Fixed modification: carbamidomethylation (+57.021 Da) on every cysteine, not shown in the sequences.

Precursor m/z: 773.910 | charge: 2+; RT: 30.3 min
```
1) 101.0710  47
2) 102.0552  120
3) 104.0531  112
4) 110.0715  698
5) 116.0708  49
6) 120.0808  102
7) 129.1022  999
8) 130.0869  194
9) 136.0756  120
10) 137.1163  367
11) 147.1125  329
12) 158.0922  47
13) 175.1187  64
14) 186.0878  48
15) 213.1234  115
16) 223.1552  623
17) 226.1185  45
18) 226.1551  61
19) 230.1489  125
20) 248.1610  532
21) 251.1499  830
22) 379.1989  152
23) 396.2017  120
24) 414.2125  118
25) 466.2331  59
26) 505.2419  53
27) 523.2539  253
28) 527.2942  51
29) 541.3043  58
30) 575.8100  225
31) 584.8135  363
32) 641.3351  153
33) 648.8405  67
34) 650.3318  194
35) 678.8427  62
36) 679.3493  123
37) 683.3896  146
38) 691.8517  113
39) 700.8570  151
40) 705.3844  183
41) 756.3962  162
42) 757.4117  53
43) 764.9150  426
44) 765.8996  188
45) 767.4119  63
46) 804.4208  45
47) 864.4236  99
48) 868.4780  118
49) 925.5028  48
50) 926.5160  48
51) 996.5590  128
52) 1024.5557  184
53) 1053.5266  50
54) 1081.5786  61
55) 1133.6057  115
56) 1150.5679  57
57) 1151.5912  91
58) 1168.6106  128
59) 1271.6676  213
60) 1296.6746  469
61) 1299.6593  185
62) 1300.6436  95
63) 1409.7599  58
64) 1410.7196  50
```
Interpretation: HLYLRGGAGVGSMTK
Confidence in the match: high, 99%
Chemical formula: C67H111N21O19S; Source protein: Small ribosomal subunit protein eS19 (RPS19, P39019); Residues: 63-77; Precursor neutral mass: 1545.805 Da; Order not fixed by the main ion series: G6-A8
Ion assignments:
- 104.05: Imm-M
- 110.07: Imm-H
- 129.10: y1-H2O
- 130.09: y1-NH3
- 136.08: Imm-Y
- 147.11: y1
- 186.09: int. GGA
- 223.16: a2
- 230.15: y2-H2O
- 248.16: y2
- 251.15: b2
- 379.20: y3
- 396.20: b3-H2O
- 414.21: b3
- 466.23: y4
- 505.24: y5-H2O
- 523.25: y5
- 527.29: b4
- 541.30: b11 2+
- 575.81: b12-H2O 2+
- 584.81: b12 2+
- 641.34: b13-H2O 2+
- 648.84: y13 2+
- 650.33: b13 2+
- 679.35: y7
- 683.39: b5
- 691.85: b14-H2O 2+
- 700.86: b14 2+
- 705.38: y14 2+
- 764.92: precursor-H2O 2+
- 864.42: y10
- 868.48: b8
- 925.50: b9
- 1024.56: b10
- 1081.58: b11
- 1133.61: y12
- 1151.59: b12-NH3
- 1168.61: b12
- 1271.67: a13
- 1296.67: y13
- 1299.66: b13
- 1409.76: y14

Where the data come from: The sample under study is from Homo sapiens. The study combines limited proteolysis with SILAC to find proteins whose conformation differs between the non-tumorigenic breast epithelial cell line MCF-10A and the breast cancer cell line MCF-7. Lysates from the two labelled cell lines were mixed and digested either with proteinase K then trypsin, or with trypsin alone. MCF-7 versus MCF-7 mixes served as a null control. Sample conditions: material: cell lysate; method: SILAC, Q Exactive; silac pair: MCF-10A vs MCF-7. Enzymatic digestion was performed using trypsin. Fragment ions were generated by HCD.